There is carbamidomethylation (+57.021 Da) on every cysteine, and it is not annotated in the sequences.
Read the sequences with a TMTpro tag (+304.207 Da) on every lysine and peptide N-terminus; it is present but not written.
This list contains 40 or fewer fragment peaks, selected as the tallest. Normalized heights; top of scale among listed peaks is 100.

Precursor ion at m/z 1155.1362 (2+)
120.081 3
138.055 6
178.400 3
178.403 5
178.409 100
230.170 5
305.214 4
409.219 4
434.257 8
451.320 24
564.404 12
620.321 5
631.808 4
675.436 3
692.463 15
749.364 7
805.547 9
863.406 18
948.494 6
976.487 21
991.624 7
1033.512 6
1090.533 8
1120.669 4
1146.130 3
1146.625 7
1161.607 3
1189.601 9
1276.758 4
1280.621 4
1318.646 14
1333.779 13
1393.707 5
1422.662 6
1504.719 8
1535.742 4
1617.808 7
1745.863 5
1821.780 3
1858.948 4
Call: EGEENIGGVEWLQIK (99%)
Mods: only the fixed ones; Intensity explained: 61%; Bonds covered: 13 of 14; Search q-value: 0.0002; Protein: General transcription factor 3C polypeptide 6 (GTF3C6, Q969F1); Protein positions: 115-129; Measured neutral mass: 2308.258 Da; Residues the ladder does not order: G2-E3
Peak assignments: 451.320: y1 +K; 564.404: y2 +I; 692.463: y3 +Q; 805.547: y4 +L; 991.624: y5 +W; 1120.669: y6 +E; 1276.758: y8 +GV; 1333.779: y9 +G; 434.257: b1 +E; 620.321: b3 +GE; 749.364: b4 +E; 863.406: b5 +N; 976.487: b6 +I; 1033.512: b7 +G; 1090.533: b8 +G; 1189.601: b9 +V; 1318.646: b10 +E; 1504.719: b11 +W; 1617.808: b12 +L; 1745.863: b13 +Q; 1858.948: b14 +I; 675.436: y3-NH3; 948.494: a6; 1161.607: a9; 1146.130: precursor-H2O^2; 1146.625: precursor-NH3^2; 305.214: intact tag

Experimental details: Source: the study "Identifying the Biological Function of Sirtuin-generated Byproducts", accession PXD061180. The sample derives from Homo sapiens. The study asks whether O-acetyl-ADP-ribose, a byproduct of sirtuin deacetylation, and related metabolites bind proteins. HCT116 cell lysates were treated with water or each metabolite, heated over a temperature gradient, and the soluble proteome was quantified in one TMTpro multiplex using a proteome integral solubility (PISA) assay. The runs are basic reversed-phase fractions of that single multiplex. Conditions of this sample: strain: HCT116; material: cell lysate; extract: soluble fraction after 48-58 °C heat gradient; multiplexed treatments: water control, O-acetyl-ADP-ribose, ADP-ribose, nicotinamide, NAD, AMP (1 mM each). The proteins had been digested by trypsin. Recorded with HCD fragmentation (instrument: Orbitrap Fusion Lumos).